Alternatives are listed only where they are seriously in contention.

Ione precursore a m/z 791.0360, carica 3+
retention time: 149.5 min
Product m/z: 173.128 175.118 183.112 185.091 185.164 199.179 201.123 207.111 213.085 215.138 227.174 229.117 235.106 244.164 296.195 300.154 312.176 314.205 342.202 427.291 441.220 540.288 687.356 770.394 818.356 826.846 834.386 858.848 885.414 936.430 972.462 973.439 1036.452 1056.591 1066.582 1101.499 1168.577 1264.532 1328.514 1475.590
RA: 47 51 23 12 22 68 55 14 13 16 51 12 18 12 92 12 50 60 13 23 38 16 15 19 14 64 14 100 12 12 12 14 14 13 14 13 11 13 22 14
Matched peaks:
ion	m/z
a2+	173.13
y1+	175.12
b2-H2O+	183.11
int(DP-CO)	185.09
int(LL-CO)	199.18
b2+	201.12
int(SF-CO)	207.11
int(DP)	213.09
int(LL)	227.17
int(LD)	229.12
int(SF)	235.11
b3-H2O+	296.20
y2+	312.18
b3+	314.21
int(LLD)	342.20
b4+	427.29
y3+	441.22
y4+	540.29
y5+	687.36
y6-CH4SO+	770.39
y14-CH4SO++	826.85
y6+	834.39
y14++	858.85
y7-CH4SO+	885.41
y8+	1036.45
y9-CH4SO+	1101.50
y10+	1328.51
y11+	1475.59
Best match: ISLLLDPGSFM[Dioxidation]ESDM[Oxidation]FVEHR
Probability correct: 0.85
Formula: C103H159N25O35S2
Intensity explained: 85%
Bond coverage: 13 of 19
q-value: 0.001
From protein: Propionyl-CoA carboxylase beta chain, mitochondrial (Pccb, Q99MN9)
Protein's organism: Mus musculus
Neutral mass: 2370.086 Da
Order not fixed by the main ion series: I1-S2, L5-D6, P7-S9, M11-E12, S13-D14

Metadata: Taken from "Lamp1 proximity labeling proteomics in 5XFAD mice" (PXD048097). Organism(s): Mus musculus. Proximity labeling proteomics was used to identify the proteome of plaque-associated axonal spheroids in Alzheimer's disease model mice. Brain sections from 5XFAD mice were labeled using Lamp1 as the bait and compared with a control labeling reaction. The sample: treatment: proximity labeling with Lamp1 bait. Enzymatic digestion was performed using trypsin. Mass spectrometer: Q Exactive. Fragmentation method: HCD.